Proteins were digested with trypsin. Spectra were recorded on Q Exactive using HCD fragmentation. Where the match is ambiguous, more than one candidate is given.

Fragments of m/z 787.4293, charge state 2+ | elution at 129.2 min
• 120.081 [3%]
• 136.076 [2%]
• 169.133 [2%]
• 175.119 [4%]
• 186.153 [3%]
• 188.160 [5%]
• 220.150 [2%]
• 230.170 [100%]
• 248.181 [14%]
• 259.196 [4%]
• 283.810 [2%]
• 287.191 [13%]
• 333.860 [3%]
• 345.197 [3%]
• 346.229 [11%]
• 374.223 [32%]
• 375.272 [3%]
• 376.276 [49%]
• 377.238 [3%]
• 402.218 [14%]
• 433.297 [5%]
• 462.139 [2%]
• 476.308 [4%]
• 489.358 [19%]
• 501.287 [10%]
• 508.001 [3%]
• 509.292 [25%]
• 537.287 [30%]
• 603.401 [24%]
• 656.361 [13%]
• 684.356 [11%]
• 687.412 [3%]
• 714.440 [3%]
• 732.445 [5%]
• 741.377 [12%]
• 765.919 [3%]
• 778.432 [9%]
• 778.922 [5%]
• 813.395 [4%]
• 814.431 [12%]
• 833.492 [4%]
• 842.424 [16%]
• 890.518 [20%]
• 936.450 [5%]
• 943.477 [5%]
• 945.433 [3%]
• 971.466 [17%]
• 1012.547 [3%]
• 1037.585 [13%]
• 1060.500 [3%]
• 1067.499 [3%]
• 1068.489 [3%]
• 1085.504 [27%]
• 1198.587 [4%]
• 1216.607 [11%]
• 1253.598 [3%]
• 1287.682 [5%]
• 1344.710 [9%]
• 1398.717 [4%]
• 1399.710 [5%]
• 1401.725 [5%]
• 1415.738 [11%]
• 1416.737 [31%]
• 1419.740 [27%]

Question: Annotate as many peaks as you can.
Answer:
  120.081 F immonium
  136.076 Y immonium
  230.170 tag ion
  259.196 a1
  287.191 b1
  346.229 a2
  374.223 b2
  376.276 y1
  489.358 y2
  509.292 a3
  537.287 b3
  603.401 y3
  656.361 a4
  684.356 b4
  714.440 y4-H2O
  732.445 y4
  741.377 b5
  778.432 p-H2O²⁺
  778.922 p-NH3²⁺
  814.431 a6
  833.492 y5
  842.424 b6
  890.518 y6
  943.477 a7
  971.466 b7
  1037.585 y7
  1067.499 b8-H2O
  1068.489 b8-NH3
  1085.504 b8
  1198.587 b9
  1287.682 y9

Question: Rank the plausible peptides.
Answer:
1) (+229.16)-GSYFGTENLK(+229.16): probable

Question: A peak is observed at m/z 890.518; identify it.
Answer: m/z 890.518 is labelled y6, which refers to the last 6 residues (GTENLK), charge 1+.

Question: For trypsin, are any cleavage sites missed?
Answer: None.

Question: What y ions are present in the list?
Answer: y1, y2, y3, y4, y5, y6, y7 and y9.